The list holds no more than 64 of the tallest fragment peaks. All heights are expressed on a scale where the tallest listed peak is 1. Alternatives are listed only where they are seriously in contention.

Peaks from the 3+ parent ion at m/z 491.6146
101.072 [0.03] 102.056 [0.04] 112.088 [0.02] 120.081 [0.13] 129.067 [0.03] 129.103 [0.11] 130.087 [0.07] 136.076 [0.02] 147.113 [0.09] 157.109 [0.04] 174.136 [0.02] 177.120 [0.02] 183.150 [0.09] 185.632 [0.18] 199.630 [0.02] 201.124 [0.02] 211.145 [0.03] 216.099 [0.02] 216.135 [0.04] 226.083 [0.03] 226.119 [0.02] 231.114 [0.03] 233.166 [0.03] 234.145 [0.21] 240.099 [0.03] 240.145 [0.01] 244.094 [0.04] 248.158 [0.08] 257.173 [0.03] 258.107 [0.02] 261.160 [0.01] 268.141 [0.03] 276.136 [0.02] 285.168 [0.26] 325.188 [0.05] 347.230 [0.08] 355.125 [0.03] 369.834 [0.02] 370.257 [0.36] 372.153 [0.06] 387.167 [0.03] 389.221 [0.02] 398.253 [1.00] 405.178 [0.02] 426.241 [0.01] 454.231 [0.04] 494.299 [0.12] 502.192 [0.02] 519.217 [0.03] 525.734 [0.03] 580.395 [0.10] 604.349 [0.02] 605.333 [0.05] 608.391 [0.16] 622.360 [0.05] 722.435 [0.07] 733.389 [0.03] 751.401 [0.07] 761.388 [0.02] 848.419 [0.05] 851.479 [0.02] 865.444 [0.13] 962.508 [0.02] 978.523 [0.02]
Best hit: RQIPLNEQFLSK
Confidence: very strong
Elemental formula: C66H109N19O19
Error: +4.9 ppm
Share of listed intensity explained: 88%
Cleavages seen: 10 of 11
Organism: Homo sapiens
Residues whose order the peaks leave open: R1-Q2
Annotated peaks:
mz,ion
147.113,y1 +K
234.145,y2 +S
347.230,y3 +L
494.299,y4 +F
622.360,y5 +Q
751.401,y6 +E
865.444,y7 +N
978.523,y8 +L
285.168,b2 +RQ
398.253,b3 +I
199.630,b3++
248.158,b4++ +P
608.391,b5 +L
722.435,b6 +N
851.479,b7 +E
426.241,b7++
129.103,y1-H2O
130.087,y1-NH3
216.135,y2-H2O
604.349,y5-H2O
605.333,y5-NH3
733.389,y6-H2O
848.419,y7-NH3
268.141,b2-NH3
962.508,b8-NH3
257.173,a2
370.257,a3
580.395,a5
183.150,int. IP-CO
201.124,int. LS
211.145,int. IP
216.099,int. NE-CO
226.083,int. NE-H2O
233.166,int. FL-CO
244.094,int. NE
261.160,int. FL
276.136,int. QF
325.188,int. PLN
372.153,int. NEQ
387.167,int. EQF-H2O
389.221,int. QFL
405.178,int. EQF
454.231,int. PLNE
101.072,imm Q
102.056,imm E
112.088,imm R-NH3
120.081,imm F

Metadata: The material is from Homo sapiens. Experimental condition: method: Q Exactive, LC-MS/MS. The digest was prepared with trypsin. Fragmentation was done with HCD.